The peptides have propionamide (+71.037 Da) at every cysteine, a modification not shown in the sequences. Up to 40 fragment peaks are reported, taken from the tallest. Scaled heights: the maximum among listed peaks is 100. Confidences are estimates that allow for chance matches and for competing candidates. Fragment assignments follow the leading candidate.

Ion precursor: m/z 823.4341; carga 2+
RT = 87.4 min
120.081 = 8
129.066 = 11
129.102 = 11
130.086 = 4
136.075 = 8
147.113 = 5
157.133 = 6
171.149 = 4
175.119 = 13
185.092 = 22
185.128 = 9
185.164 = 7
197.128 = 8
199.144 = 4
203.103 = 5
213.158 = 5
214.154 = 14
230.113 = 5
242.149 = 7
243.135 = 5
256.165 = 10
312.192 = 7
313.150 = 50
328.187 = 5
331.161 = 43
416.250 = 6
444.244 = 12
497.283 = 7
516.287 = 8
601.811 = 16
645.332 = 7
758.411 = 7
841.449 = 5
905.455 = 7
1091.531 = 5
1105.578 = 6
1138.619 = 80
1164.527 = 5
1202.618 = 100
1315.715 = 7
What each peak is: {"175.119": "y1 +R", "516.287": "y5", "645.332": "y6 +E", "758.411": "y7 +L", "905.455": "y8 +M[+15.9949]", "1105.578": "y10 +SL", "1202.618": "y11 +P", "601.811": "y11^2", "1315.715": "y12 +I", "203.103": "b2 +TT", "331.161": "b3 +Q", "444.244": "b4 +I", "841.449": "y8-CH4SO", "1138.619": "y11-CH4SO", "185.092": "b2-H2O", "313.150": "b3-H2O", "416.250": "a4", "129.066": "internal-AG", "214.154": "internal-QI-CO", "230.113": "internal-TQ", "242.149": "internal-QI", "243.135": "internal-LE"}
Suggested sequence: TTQIPSLM[+15.9949]LEAGVNR
Probability correct: 0.99
Chemical formula: C69H120N20O24S | Theoretical neutral mass: 1644.8505 Da | Cleavages seen: 9 of 14 | Protein: RNA helicase (PANT1444_LOCUS8794, A0A7S0EIA0) | Protein positions: 84-98 | Observed mass: 1644.854 Da | Order not fixed by the main ion series: S6-L7, A11-N14

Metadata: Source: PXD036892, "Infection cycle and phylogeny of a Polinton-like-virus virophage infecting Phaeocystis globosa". Sample details: method: Q Exactive HF. The protease used was trypsin. Fragmentation was carried out by HCD.